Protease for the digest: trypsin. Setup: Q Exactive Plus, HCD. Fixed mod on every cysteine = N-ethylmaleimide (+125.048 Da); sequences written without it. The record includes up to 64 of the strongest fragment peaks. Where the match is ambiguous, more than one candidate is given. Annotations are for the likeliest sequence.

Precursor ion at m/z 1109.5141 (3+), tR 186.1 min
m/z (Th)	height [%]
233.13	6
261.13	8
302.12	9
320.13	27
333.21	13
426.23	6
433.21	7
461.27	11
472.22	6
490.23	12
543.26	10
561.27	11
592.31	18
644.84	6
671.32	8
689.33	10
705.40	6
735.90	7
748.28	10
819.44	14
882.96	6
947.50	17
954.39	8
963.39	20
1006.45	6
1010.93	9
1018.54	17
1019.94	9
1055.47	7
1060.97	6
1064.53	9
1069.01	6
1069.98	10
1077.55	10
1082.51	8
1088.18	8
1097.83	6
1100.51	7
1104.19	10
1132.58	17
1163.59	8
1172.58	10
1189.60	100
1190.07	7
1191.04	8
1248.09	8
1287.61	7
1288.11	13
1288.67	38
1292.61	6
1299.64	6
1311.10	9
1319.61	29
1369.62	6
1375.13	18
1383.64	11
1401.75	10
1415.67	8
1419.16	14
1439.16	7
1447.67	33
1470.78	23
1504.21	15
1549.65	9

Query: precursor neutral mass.
(m/z − 1.00728) × 3 = 3325.520 Da.

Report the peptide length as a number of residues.
Residues: 31.

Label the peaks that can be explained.
333.21 y3 +SVK, 461.27 y4 +Q, 592.31 y5 +M, 705.40 y6 +L, 819.44 y7 +N, 947.50 y8 +Q, 1018.54 y9 +A, 1132.58 y10 +N, 1189.60 y11 +G, 1288.67 y12 +V, 644.84 y12++, 1401.75 y13 +L, 1190.07 y21++, 1319.61 y24++ +GSD, 1383.64 y25++ +Q, 1419.16 y26++ +A, 1447.67 y27++ +G, 1504.21 y28++ +L, 320.13 b3 +ATM[Oxidation], 433.21 b4 +L, 490.23 b5 +G, 561.27 b6 +A, 689.33 b7 +Q, 963.39 b18++, 1019.94 b19++ +L, 1172.58 y11-NH3, 1287.61 y24-CH4SO++, 1311.10 y24-NH3++, 1375.13 y25-NH3++, 1415.67 y27-CH4SO++, 1439.16 y27-NH3++, 302.12 b3-H2O, 426.23 b5-CH4SO, 472.22 b5-H2O, 543.26 b6-H2O, 671.32 b7-H2O, 954.39 b18-H2O++, 1010.93 b19-H2O++, 1060.97 b20-NH3++, 1088.18 p-CH4SO+++, 233.13 internal M[Oxidation]L-CO, 261.13 internal M[Oxidation]L, 1288.11 y24-CH4SO++ isotope

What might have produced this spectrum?
ATM[Oxidation]LGAQGSDEDREATEM[Oxidation]LVGNAQNLMQSVK
Probability correct: 99%

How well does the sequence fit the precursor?
The theoretical m/z is 1109.5148, which gives an error of -0.6 ppm.